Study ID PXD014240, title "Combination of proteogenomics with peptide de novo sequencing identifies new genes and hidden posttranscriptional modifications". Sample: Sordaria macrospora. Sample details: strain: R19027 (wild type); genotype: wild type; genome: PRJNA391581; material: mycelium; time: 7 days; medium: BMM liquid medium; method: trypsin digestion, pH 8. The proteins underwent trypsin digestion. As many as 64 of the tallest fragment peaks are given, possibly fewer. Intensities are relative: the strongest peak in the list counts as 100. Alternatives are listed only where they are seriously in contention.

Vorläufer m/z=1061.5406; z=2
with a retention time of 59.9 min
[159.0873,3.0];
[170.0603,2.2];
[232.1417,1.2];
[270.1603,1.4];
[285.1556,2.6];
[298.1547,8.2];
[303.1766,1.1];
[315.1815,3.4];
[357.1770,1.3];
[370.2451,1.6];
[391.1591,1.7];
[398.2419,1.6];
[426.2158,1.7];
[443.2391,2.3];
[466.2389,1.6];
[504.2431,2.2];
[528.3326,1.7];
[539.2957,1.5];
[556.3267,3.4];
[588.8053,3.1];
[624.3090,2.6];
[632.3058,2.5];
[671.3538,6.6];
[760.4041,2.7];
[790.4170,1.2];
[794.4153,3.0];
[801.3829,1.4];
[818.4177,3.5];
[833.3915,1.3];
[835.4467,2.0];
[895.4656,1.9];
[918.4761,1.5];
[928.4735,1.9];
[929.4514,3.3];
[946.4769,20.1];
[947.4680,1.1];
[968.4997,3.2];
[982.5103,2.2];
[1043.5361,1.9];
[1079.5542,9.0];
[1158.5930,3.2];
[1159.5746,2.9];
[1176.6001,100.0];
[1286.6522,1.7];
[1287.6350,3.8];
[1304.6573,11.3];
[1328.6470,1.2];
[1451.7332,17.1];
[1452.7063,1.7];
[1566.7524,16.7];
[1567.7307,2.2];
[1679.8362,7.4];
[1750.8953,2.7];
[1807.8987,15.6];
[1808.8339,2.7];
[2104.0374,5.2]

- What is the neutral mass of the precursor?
  The value is 2121.067 Da, the product of (m/z − 1.00728) and 2.

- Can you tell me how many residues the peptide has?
  20 amino acid residues.

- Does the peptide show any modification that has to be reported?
  Nope.

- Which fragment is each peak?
  232.1417: y2
303.1766: y3
466.2389: y4
624.3090: y6
794.4153: y8
895.4656: y9
982.5103: y10
1079.5542: y11
1176.6001: y12
588.8053: y12(2+)
1304.6573: y13
1451.7332: y14
1566.7524: y15
1679.8362: y16
1750.8953: y17
1807.8987: y18
968.4997: y19(2+)
315.1815: b2
443.2391: b4
556.3267: b5
671.3538: b6
818.4177: b7
946.4769: b8
1043.5361: b9
1328.6470: b12
1158.5930: y12-H2O
1159.5746: y12-NH3
1286.6522: y13-H2O
1287.6350: y13-NH3
298.1547: b2-NH3
426.2158: b4-NH3
539.2957: b5-NH3
801.3829: b7-NH3
928.4735: b8-H2O
929.4514: b8-NH3
528.3326: a5
357.1770: int(GAID)
370.2451: int(KGAI)
391.1591: int(DFQ)
504.2431: int(IDFQ)

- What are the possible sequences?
    WKGAIDFQPPSTGLGTYAGR 0.99

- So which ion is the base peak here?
  It is y12 at m/z 1176.6001: the last 12 residues (PPSTGLGTYAGR), charge 1+.

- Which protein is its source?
  Transketolase (SMACR_04018, A0A8S8ZPE7), residues 392 to 411.